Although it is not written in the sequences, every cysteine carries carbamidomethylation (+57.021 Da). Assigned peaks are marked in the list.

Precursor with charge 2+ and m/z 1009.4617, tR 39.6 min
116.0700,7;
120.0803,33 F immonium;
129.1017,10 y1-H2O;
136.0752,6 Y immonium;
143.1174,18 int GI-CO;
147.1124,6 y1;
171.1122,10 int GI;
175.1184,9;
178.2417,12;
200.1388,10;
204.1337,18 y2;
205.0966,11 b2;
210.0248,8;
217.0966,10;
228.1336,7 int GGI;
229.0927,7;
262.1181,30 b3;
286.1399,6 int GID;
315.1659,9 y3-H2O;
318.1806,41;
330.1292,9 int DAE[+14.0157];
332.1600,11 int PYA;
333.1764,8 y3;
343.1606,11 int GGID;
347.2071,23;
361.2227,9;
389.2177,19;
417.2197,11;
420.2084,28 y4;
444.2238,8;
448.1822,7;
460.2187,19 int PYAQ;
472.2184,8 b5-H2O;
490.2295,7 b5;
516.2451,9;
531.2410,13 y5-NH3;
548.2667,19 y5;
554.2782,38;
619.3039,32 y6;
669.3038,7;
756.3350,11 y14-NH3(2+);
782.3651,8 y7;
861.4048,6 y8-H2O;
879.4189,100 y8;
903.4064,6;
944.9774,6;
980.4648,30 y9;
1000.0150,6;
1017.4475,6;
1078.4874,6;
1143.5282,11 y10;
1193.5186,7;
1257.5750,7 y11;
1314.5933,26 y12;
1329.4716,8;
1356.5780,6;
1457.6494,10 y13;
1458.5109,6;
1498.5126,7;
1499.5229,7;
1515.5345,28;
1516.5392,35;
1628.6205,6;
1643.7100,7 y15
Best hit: FGGIDAE[+14.0157]GNYTPYAQSEGK
How sure: good
Competing matches: none close
Molecular formula: C89H128N22O32 | Theoretical neutral mass: 2016.9065 Da | Precursor error: +1.2 ppm | Matched intensity: 59% | Residues whose order the peaks leave open: F1-G2

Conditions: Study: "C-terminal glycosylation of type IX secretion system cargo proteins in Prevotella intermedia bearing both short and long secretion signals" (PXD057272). organism=Prevotella intermedia ATCC 25611 = DSM 20706. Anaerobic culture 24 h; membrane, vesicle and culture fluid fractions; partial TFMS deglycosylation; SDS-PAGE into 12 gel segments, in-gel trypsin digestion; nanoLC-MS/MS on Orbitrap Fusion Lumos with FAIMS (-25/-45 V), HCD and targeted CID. Enzymatic digestion was performed using trypsin. Spectrometer: Orbitrap Fusion Lumos.